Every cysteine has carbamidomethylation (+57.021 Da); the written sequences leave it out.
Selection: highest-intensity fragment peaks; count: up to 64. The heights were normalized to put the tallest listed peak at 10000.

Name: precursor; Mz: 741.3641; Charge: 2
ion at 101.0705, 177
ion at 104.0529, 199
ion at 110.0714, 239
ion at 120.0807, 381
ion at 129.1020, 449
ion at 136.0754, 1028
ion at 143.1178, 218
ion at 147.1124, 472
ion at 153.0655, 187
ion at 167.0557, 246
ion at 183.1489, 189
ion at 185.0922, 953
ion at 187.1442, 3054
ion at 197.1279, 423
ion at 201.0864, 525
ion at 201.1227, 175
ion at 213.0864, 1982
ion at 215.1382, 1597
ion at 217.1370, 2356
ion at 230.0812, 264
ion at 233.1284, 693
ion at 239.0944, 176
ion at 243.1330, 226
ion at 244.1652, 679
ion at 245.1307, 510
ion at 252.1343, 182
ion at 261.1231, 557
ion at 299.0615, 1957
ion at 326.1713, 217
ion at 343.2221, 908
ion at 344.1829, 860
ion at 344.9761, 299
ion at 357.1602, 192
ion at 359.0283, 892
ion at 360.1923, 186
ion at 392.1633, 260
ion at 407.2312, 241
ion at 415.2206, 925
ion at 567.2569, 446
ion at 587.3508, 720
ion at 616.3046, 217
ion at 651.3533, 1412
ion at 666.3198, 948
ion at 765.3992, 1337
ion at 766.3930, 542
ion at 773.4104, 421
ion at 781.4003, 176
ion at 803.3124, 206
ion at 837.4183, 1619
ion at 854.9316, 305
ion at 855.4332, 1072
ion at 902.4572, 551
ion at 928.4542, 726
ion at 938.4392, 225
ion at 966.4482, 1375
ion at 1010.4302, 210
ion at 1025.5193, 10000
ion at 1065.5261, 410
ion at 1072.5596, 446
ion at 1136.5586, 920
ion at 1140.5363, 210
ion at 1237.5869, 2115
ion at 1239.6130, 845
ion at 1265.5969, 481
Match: MIPDPYVVCYPK
Posterior probability: 99%
PTMs: only the fixed ones
Elemental formula: C69H104N14O18S2
Mass error: +2.8 ppm
Share of listed intensity explained: 50%
Cleavages seen: 10 of 11
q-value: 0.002
Termini: one end was not made by the enzyme
Ions assigned: {"1025.5193": "y8", "217.1370": "a2", "1237.5869": "y10", "213.0864": "int PD", "765.3992": "y6", "136.0754": "imm(Y)", "185.0922": "int PD-CO", "666.3198": "y5", "928.4542": "y7", "233.1284": "int PY-CO", "244.1652": "y2", "261.1231": "int PY", "245.1307": "b2", "147.1124": "y1", "129.1020": "y1-H2O", "567.2569": "y4", "407.2312": "y3", "326.1713": "int IPD", "1140.5363": "y9", "104.0529": "imm(M)", "360.1923": "int PYV"}

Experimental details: Sample from Drosophila melanogaster. Sample details: strain: w1118; material: sperm from seminal vesicles; time: 7 days old; medium: cornmeal medium. Proteolysis: trypsin. Acquisition instrument: Q Exactive.